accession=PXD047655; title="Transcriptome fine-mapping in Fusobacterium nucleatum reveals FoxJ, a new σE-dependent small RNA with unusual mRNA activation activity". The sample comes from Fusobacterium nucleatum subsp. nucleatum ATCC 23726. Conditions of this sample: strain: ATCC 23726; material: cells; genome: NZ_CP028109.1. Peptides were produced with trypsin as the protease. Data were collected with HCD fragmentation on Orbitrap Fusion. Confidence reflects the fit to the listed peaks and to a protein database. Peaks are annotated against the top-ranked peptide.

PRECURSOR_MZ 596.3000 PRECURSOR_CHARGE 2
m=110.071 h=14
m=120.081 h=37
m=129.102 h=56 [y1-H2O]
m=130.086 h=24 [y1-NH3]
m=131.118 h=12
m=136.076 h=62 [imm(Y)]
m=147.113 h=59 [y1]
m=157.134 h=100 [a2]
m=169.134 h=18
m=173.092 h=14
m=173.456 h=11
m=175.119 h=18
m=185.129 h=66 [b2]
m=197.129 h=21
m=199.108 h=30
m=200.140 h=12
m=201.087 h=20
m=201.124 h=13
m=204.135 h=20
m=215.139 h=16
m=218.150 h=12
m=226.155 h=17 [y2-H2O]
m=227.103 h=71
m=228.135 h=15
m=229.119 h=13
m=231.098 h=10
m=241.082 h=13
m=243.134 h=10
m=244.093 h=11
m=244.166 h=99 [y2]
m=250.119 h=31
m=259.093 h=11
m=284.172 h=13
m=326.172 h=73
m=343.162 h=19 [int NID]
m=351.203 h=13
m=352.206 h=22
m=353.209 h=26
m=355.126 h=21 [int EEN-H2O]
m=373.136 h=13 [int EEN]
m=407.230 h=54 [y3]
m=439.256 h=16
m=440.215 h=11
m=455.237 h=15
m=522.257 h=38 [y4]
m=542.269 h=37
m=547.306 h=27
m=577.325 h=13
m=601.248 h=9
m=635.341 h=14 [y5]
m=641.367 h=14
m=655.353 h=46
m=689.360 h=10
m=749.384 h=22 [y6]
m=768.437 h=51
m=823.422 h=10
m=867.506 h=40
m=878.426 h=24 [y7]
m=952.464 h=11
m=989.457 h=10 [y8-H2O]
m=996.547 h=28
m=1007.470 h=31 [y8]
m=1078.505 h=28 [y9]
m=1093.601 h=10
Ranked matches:
1. LAEENIDYPK (confidence 99%)
Calculated monoisotopic mass: 1190.5819 Da; Mass error: +3.0 ppm; Backbone bonds with an ion: 9 of 9; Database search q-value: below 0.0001; From protein: SNF2 family N-terminal domain protein (HMPREF0397_0344, D5RAV9); Position in protein: 432-441; Taxon: Fusobacterium nucleatum; Observed mass: 1190.585 Da; Residues whose order the peaks leave open: none